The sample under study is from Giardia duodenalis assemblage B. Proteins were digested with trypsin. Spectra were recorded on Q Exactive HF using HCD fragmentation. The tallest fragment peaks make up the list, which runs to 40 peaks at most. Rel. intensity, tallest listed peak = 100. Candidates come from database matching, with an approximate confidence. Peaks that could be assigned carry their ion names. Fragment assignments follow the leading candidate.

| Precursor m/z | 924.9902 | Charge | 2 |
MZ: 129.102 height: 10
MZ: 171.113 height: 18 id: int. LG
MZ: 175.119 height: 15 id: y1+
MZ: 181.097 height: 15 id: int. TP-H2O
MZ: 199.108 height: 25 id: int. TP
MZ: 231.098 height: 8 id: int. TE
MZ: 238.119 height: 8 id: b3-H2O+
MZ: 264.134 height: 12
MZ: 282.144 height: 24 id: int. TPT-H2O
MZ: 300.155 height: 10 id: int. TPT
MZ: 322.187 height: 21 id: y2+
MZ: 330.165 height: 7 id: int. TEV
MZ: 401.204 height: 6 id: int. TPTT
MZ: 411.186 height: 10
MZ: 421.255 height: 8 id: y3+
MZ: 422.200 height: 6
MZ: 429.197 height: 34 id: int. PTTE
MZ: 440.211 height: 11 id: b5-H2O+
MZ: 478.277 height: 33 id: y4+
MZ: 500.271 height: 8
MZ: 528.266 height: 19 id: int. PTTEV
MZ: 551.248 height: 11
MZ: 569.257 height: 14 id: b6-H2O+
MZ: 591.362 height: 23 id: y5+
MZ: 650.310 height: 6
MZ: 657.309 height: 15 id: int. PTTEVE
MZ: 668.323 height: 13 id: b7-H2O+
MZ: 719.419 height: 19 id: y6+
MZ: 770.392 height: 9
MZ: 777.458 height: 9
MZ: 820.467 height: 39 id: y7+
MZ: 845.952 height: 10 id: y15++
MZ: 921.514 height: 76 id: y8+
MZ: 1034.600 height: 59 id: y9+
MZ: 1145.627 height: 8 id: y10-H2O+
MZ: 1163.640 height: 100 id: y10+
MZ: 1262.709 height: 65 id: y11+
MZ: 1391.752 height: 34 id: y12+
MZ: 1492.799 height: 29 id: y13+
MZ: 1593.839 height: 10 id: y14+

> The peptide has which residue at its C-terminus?
Arginine, R.

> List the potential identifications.
* GTPTTEVELTTQLGVFR - 0.99

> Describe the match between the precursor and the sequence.
+1.6 ppm, based on a calculated m/z of 924.9887.

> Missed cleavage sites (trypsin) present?
No missed cleavages.